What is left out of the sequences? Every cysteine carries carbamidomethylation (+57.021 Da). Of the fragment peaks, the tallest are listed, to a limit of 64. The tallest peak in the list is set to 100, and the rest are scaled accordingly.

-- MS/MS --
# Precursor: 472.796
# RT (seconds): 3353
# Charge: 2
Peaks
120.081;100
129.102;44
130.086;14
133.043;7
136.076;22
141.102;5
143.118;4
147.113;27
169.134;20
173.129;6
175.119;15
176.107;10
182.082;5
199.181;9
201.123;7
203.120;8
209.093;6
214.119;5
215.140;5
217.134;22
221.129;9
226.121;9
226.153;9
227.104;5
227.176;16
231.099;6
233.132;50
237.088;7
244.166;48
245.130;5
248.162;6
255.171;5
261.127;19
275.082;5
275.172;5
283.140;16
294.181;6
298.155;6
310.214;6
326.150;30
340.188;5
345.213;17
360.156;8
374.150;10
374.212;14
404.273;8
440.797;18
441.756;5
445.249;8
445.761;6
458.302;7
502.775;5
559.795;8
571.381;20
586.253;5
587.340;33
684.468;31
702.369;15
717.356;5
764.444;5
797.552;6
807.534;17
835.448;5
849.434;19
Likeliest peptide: M(+15.99)LLLITPK 99%
Modified residues: oxidation on M1; Formula: C44H81N9O11S; Matched intensity: 37%; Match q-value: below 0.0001; Order not fixed by the main ion series: none
Explained peaks:
a2 233.132
y2 244.166
y1-18 129.102
y6 684.468
y1 147.113
y5 571.381
b2 261.127
precursor-64^2 440.797
y3 345.213
y1-17 130.086
b3 374.212
y2-18 226.153
y4 458.302
y7 797.552
b3-64 310.214

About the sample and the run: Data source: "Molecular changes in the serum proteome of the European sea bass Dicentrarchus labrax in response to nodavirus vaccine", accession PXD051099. Biological source: Dicentrarchus labrax. Recorded for this sample: material: blood serum. Digestion enzyme: trypsin. The mass spectrometer used for acquisition was Orbitrap Exploris 480.